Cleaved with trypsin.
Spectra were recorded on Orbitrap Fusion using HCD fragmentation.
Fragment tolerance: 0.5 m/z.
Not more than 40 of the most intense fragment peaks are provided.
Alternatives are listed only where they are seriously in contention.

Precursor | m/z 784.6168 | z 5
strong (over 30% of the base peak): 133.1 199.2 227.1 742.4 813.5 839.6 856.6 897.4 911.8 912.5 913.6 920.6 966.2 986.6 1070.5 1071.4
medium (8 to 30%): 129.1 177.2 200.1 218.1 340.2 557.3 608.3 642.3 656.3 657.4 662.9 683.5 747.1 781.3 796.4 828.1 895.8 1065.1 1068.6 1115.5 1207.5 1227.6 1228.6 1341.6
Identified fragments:
218.1: y2
747.1: y7
1070.5: y10
1207.5: y11
828.1: y15++
856.6: y16++
920.6: y17++
1065.1: y20++
683.5: b7
796.4: b8
897.4: b9
839.6: b16++
895.8: b17++
129.1: y1-H2O
966.2: b19-H2O++
781.3: prec-H2O^5
1071.4: y10 isotope
Possible sequences: {"GEAKSPLLTPEKAIELLGTMQGGYNIHPLIDALDDAK": "90%"}
Elemental formula: C174H284N44O56S | Monoisotopic mass: 3918.0449 Da | Error: +0.7 ppm | Bond coverage: 12 of 36 | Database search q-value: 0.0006 | Precursor neutral mass: 3918.048 Da | Order taken from the database: G1-L7, P10-L16, G18-M20, G23-I26, P28-I30, D31-D35, A36-K37